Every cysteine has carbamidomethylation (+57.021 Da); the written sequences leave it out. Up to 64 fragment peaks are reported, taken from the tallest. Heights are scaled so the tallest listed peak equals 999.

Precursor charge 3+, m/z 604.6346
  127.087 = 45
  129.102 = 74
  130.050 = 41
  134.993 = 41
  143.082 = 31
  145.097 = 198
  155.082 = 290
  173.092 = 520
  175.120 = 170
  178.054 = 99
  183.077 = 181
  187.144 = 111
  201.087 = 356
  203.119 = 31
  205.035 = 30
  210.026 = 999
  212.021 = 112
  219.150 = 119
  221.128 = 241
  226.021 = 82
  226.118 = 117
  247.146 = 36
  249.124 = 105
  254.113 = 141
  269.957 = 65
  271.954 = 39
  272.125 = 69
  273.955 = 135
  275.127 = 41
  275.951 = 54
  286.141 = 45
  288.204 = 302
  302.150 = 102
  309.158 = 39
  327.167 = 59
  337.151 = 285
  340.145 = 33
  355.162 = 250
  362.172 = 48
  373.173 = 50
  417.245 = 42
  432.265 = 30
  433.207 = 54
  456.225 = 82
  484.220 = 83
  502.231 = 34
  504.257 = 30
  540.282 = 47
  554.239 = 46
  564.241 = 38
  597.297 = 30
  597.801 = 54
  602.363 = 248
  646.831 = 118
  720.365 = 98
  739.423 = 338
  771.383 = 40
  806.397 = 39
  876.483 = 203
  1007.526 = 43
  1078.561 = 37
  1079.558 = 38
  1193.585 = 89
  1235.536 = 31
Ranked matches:
  EAATFVDAMHHGKELR: 99%
PTMs: none
Chemical formula: C78H122N24O24S
Calculated mass: 1810.8785 Da
Matched intensity: 54%
Cleavages seen: 13 of 15
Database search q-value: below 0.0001
From protein: Pentacotripeptide-repeat region of PRORP domain-containing protein (LtaPh_2904451, A0A640KL19)
Location: 103-118
Ion assignments: {"y1": 175.120, "y2": 288.204, "y3": 417.245, "y5": 602.363, "y6": 739.423, "y7": 876.483, "y8": 1007.526, "y9": 1078.561, "y10": 1193.585, "y10²⁺": 597.297, "y11²⁺": 646.831, "y12²⁺": 720.365, "b2": 201.087, "b3": 272.125, "b4": 373.173, "b2-H2O": 183.077, "b3-H2O": 254.113, "b4-H2O": 355.162, "b5-H2O": 502.231, "a2": 173.092, "internal AA": 143.082, "internal FV-CO": 219.150, "internal TF-CO": 221.128, "internal FV": 247.146, "internal TF": 249.124, "internal HH": 275.127, "internal VDA": 286.141, "internal AMH": 340.145, "internal FVD": 362.172, "internal FVDA": 433.207, "y9 M+1": 1079.558}

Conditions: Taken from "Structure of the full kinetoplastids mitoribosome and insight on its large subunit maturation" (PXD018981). The study's record names Leishmania tarentolae and Trypanosoma cruzi cruzi. Digestion protease: trypsin. The mass spectrometer was Q Exactive.